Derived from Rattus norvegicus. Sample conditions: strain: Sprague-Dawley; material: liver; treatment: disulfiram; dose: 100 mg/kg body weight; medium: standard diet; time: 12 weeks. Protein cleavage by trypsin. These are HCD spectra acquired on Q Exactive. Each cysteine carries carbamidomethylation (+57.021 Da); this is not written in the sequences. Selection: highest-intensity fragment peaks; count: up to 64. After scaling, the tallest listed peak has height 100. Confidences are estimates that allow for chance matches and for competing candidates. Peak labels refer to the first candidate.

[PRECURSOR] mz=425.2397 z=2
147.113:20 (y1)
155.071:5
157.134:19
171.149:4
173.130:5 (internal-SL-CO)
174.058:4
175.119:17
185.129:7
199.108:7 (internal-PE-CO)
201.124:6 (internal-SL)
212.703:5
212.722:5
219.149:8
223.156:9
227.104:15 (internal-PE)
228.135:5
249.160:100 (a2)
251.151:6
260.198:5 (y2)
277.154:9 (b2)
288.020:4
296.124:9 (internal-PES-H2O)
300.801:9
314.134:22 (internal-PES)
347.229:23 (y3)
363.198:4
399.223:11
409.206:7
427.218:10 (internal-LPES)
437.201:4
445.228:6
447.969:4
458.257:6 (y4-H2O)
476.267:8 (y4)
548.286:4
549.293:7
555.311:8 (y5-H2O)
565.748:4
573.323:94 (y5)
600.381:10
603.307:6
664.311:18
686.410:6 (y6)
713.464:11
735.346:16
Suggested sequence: YLPESLK (99%)
Formula: C40H64N8O12
Calculated monoisotopic mass: 848.4644 Da
Error: +0.6 ppm
Share of listed intensity explained: 62%
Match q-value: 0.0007
Precursor neutral mass: 848.465 Da